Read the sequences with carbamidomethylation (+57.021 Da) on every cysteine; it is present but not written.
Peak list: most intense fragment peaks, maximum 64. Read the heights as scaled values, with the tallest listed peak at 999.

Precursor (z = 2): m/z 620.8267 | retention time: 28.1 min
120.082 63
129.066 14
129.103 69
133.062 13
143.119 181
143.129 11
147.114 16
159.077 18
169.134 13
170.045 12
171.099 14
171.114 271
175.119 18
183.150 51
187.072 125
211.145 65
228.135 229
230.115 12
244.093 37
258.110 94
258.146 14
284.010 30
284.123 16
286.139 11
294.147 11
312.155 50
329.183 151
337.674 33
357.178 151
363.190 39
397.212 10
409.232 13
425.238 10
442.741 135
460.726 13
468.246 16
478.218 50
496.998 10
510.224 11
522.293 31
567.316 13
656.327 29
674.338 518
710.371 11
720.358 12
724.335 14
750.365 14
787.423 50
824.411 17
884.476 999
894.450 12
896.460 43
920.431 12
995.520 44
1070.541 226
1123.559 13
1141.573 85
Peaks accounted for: y1 +K 147.114, y3 +SE 363.190, y4 +D 478.218, y6 +PV 674.338, y6 2+ 337.674, y7 +L 787.423, y8 +P 884.476, y8 2+ 442.741, y10 +GE 1070.541, y11 +A 1141.573, b2 +VA 171.114, b3 +G 228.135, b4 +E 357.178, b6 +PL 567.316, y1-H2O 129.103, y2-H2O 258.146, y6-H2O 656.327, y11-H2O 1123.559, a2 143.119, a4 329.183, internal AG 129.066, internal GE-CO 159.077, internal PL-CO 183.150, internal GE 187.072, internal PL 211.145, internal AGE 258.110, internal GEP 284.123, internal PVD 312.155, internal GEPL 397.212, internal LPVD 425.238, internal PLPVD 522.293
Putative peptide: VAGEPLPVDSEK
How sure: 99%
Formula: C54H89N13O20 | Theoretical neutral mass: 1239.6347 Da | Bonds covered: 9 of 11 | Organism: Homo sapiens | Measured neutral mass: 1239.639 Da | Order not shown by the fragments: P7-V8, S10-E11

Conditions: Sample from Homo sapiens. The method of fragmentation was HCD.